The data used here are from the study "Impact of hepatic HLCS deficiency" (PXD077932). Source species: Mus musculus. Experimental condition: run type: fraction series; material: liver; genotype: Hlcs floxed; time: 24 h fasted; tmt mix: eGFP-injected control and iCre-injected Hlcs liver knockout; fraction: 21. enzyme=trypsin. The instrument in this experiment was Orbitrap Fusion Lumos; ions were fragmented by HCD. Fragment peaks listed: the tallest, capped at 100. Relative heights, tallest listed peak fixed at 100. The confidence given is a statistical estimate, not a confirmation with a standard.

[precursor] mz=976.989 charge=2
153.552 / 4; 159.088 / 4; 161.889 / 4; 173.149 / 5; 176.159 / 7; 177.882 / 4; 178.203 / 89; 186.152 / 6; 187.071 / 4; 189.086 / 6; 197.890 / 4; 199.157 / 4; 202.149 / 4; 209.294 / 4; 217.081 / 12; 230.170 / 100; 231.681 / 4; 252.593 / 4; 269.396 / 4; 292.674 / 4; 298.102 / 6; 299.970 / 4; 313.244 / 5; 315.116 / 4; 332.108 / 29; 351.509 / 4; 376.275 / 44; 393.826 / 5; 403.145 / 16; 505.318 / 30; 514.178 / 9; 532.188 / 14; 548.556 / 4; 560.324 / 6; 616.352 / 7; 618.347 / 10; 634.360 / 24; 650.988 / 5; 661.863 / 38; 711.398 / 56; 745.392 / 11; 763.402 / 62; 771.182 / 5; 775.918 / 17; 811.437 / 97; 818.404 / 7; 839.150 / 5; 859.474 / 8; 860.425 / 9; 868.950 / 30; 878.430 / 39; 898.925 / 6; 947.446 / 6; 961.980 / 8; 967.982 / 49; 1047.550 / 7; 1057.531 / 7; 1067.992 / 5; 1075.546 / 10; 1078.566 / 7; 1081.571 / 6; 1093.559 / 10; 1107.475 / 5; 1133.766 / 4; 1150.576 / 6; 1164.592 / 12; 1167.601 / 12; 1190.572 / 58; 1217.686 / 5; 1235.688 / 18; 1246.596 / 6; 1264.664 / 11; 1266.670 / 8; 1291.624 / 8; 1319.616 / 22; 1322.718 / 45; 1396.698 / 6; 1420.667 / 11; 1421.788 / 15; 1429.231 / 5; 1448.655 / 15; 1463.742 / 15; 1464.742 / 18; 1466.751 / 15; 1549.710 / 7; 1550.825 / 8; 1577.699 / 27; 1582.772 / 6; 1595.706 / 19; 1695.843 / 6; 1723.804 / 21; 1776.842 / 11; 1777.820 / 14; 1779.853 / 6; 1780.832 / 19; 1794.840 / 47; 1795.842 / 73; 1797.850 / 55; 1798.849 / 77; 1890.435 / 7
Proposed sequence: SEDAEVSK(+229.16)DEEEK(+229.16), probability 99%
Modified residues: a TMT 6/10/11-plex tag on K8 and a TMT 6/10/11-plex tag on K13 | Chemical formula: C75[13C]8H135N17[15N]2O34 | Backbone bonds with an ion: 11 of 12 | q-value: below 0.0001 | Species: Mus musculus | Observed mass: 1951.963 Da | Order not fixed by the main ion series: S1-E2
Fragment assignments:
- y1, 376.275
- y2, 505.318
- y3, 634.360
- y4, 763.402
- y5, 878.430
- y6, 1235.688
- y6++, 618.347
- y7, 1322.718
- y7++, 661.863
- y8, 1421.788
- y8++, 711.398
- y9, 1550.825
- y9++, 775.918
- y10++, 811.437
- y11++, 868.950
- b2, 217.081
- b3, 332.108
- b4, 403.145
- b5, 532.188
- b8, 1075.546
- b9, 1190.572
- b10, 1319.616
- b11, 1448.655
- b12, 1577.699
- y3-H2O, 616.352
- y4-H2O, 745.392
- y5-H2O, 860.425
- y6-H2O, 1217.686
- b5-H2O, 514.178
- b8-H2O, 1057.531
- a2, 189.086
- a8, 1047.550
- a10, 1291.624
- a11, 1420.667
- a12, 1549.710
- parent-H2O++, 967.982
- int. DA, 187.071
- int. SK(+229.16)D, 560.324
- intact tag, 230.170